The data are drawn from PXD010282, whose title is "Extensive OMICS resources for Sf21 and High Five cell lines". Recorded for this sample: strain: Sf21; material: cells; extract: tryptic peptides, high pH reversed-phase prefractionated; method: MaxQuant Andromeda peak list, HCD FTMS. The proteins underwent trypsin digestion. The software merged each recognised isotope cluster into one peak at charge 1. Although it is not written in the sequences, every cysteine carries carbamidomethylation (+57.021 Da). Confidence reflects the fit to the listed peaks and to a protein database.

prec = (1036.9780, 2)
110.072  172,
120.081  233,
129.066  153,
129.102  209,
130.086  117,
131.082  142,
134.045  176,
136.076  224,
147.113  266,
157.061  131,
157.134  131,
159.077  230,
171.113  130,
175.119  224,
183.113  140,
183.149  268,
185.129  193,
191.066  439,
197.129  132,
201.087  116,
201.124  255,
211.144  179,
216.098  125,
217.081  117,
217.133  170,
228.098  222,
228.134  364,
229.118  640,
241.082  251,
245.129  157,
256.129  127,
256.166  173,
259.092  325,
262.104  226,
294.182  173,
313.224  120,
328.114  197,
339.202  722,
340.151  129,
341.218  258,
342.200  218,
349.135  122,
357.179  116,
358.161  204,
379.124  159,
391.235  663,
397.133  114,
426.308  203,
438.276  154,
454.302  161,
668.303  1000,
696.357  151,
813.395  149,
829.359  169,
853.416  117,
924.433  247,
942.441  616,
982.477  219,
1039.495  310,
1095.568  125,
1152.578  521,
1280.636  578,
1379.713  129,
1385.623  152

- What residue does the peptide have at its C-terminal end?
  Aspartate [D].

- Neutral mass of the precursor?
  The value is 2071.941 Da, the product of (m/z − 1.00728) and 2.

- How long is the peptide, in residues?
  Residue count: 20.

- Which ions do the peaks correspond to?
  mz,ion
134.045,y1
191.066,y2
262.104,y3
349.135,y4
171.113,b2
341.218,b4
454.302,b5
813.395,b8
942.441,b9
1039.495,b10
1152.578,b11
1280.636,b12
1379.713,b13
924.433,b9-H2O
313.224,a4
426.308,a5
216.098,SAG internal
228.134,GLG internal
339.202,PIQ internal
340.151,IDE-H2O internal
357.179,QVE internal
358.161,IDE internal
696.357,PIQVEE internal

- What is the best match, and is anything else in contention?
  LGLGIDEDEPIQVEESSAGD, probability 99%

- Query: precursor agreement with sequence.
  Referenced to the computed m/z of 1036.9789, the error is -0.9 ppm.

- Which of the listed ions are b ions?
  b2, b4, b5, b8, b9, b10, b11, b12 and b13.